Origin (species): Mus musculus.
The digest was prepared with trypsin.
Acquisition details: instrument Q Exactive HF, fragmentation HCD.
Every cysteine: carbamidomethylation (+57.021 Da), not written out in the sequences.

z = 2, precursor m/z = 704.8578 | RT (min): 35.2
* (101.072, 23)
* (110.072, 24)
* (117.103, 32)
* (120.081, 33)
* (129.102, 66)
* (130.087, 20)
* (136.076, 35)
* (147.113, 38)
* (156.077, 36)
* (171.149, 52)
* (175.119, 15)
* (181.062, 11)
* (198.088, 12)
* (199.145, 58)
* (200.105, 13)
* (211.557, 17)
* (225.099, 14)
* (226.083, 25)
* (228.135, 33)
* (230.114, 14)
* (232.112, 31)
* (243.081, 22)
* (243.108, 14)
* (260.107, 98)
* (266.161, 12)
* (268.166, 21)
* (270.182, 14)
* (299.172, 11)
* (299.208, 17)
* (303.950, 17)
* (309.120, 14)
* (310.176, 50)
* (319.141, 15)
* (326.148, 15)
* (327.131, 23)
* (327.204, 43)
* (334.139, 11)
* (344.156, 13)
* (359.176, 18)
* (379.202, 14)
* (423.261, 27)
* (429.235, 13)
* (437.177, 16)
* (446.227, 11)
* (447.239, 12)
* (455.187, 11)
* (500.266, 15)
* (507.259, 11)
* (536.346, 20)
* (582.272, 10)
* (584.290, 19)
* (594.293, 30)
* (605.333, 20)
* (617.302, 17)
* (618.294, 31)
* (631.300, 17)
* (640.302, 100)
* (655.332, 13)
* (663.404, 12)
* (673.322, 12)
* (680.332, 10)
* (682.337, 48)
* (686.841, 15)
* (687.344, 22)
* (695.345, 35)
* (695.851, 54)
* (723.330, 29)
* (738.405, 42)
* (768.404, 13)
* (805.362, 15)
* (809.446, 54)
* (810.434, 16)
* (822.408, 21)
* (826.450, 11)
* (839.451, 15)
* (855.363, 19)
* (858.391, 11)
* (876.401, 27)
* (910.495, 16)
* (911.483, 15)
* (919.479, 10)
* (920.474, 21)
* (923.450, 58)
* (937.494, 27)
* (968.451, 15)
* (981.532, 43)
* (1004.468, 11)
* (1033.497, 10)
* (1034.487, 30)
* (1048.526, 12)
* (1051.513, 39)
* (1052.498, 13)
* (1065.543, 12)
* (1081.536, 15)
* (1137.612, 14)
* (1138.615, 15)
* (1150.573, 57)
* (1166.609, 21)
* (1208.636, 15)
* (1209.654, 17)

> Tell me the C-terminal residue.
Residue: lysine (K).

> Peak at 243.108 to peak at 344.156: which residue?
The difference is 101.048, which corresponds to threonine (T), residue mass 101.048.

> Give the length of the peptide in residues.
12 amino acid residues.

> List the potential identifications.
1) QNTQQASDILYK - firm, 99%

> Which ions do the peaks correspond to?
101.072 -> a1; 129.102 -> y1-H2O; 130.087 -> y1-NH3; 136.076 -> immonium Y; 147.113 -> y1; 225.099 -> b2-H2O; 226.083 -> b2-NH3; 243.108 -> b2; 310.176 -> y2; 326.148 -> b3-H2O; 327.131 -> b3-NH3; 344.156 -> b3; 423.261 -> y3; 429.235 -> int. SDIL; 455.187 -> b4-NH3; 536.346 -> y4; 582.272 -> b5-H2O; 695.851 -> parent-H2O 2+; 738.405 -> y6; 809.446 -> y7; 855.363 -> b8-H2O; 920.474 -> y8-NH3; 937.494 -> y8; 968.451 -> b9-H2O; 1048.526 -> y9-NH3; 1081.536 -> b10-H2O; 1166.609 -> y10
Another precursor seems to contribute: VVAGVAAALAHKYH (2+, m/z 703.90): 156.077 -> y1; 199.145 -> b2; 270.182 -> b3; 319.141 -> y2; 327.204 -> b4; 447.239 -> y3; 655.332 -> y5; 839.451 -> y7; 910.495 -> y8; 981.532 -> y9; 1137.612 -> y11